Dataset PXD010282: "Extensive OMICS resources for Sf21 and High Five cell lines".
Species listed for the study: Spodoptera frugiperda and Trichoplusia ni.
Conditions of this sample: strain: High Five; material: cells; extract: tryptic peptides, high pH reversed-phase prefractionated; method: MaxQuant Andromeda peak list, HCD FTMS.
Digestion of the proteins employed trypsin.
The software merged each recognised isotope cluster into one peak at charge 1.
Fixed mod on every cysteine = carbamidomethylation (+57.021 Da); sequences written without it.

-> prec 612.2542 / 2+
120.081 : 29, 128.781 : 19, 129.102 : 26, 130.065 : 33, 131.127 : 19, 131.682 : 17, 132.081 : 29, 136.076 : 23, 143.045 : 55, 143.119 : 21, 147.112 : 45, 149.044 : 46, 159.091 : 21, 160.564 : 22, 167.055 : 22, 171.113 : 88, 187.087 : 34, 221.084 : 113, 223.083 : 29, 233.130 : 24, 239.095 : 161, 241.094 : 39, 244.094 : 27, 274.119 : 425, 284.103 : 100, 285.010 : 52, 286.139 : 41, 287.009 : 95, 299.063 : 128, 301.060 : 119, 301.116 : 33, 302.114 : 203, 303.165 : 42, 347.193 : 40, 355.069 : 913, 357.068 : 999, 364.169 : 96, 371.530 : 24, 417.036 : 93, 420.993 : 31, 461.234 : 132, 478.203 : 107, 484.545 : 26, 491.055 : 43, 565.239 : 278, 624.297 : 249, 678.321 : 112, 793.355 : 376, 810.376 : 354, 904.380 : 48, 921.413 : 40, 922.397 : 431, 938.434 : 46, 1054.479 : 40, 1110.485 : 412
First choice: DWEDISNCGK, 99%
Modified residues: only the fixed ones
Elemental formula: C50H74N14O20S
Monoisotopic mass: 1222.4925 Da
Precursor mass error: +1.1 ppm
Explained intensity: 32%
Bonds covered: 7 of 9
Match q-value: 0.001
Precursor neutral mass: 1222.494 Da
What each peak is:
120.081 : 29 "?", 128.781 : 19 "?", 129.102 : 26 "y1-H2O+", 130.065 : 33 "?", 131.127 : 19 "?", 131.682 : 17 "?", 132.081 : 29 "?", 136.076 : 23 "?", 143.045 : 55 "?", 143.119 : 21 "?", 147.112 : 45 "y1+", 149.044 : 46 "?", 159.091 : 21 "Imm-W", 160.564 : 22 "?", 167.055 : 22 "?", 171.113 : 88 "?", 187.087 : 34 "?", 221.084 : 113 "?", 223.083 : 29 "?", 233.130 : 24 "?", 239.095 : 161 "?", 241.094 : 39 "?", 244.094 : 27 "?", 274.119 : 425 "a2+", 284.103 : 100 "b2-H2O+", 285.010 : 52 "?", 286.139 : 41 "?", 287.009 : 95 "?", 299.063 : 128 "?", 301.060 : 119 "?", 301.116 : 33 "?", 302.114 : 203 "b2+", 303.165 : 42 "?", 347.193 : 40 "?", 355.069 : 913 "?", 357.068 : 999 "?", 364.169 : 96 "y3+", 371.530 : 24 "?", 417.036 : 93 "?", 420.993 : 31 "?", 461.234 : 132 "?", 478.203 : 107 "y4+", 484.545 : 26 "?", 491.055 : 43 "?", 565.239 : 278 "y5+", 624.297 : 249 "?", 678.321 : 112 "y6+", 793.355 : 376 "y7+", 810.376 : 354 "?", 904.380 : 48 "y8-H2O+", 921.413 : 40 "?", 922.397 : 431 "y8+", 938.434 : 46 "?", 1054.479 : 40 "?", 1110.485 : 412 "?"